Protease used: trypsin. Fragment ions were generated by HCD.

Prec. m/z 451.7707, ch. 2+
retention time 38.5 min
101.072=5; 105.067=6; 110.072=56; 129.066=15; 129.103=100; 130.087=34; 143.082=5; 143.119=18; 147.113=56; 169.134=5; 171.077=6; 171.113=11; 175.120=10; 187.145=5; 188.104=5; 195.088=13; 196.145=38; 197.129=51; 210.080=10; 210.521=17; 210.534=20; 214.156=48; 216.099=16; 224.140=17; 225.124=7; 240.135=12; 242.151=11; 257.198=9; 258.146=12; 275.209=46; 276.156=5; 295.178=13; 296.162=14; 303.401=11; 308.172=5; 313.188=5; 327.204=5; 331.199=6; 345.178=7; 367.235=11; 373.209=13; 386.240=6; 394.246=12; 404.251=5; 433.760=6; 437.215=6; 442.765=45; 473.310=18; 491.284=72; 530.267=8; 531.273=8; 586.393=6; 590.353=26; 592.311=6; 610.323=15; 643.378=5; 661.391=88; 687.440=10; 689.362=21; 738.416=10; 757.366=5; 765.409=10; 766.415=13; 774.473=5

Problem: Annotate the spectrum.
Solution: [(147.113, "y1 +K"), (275.209, "y2 +K"), (404.251, "y3 +E"), (491.284, "y4 +S"), (590.353, "y5 +V"), (661.391, "y6 +A"), (331.199, "y6++"), (774.473, "y7 +I"), (242.151, "b2 +QI"), (313.188, "b3 +A"), (129.103, "y1-H2O"), (130.087, "y1-NH3"), (257.198, "y2-H2O"), (386.240, "y3-H2O"), (643.378, "y6-H2O"), (224.140, "b2-H2O"), (225.124, "b2-NH3"), (295.178, "b3-H2O"), (296.162, "b3-NH3"), (394.246, "b4-H2O"), (610.323, "b6-H2O"), (738.416, "b7-H2O"), (101.072, "a1"), (214.156, "a2"), (442.765, "parent-H2O++"), (143.119, "int AV-CO"), (171.113, "int AV"), (240.135, "int EK-H2O"), (258.146, "int EK"), (345.178, "int SEK")]

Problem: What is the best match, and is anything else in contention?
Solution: QIAVSEKK (confidence 99%)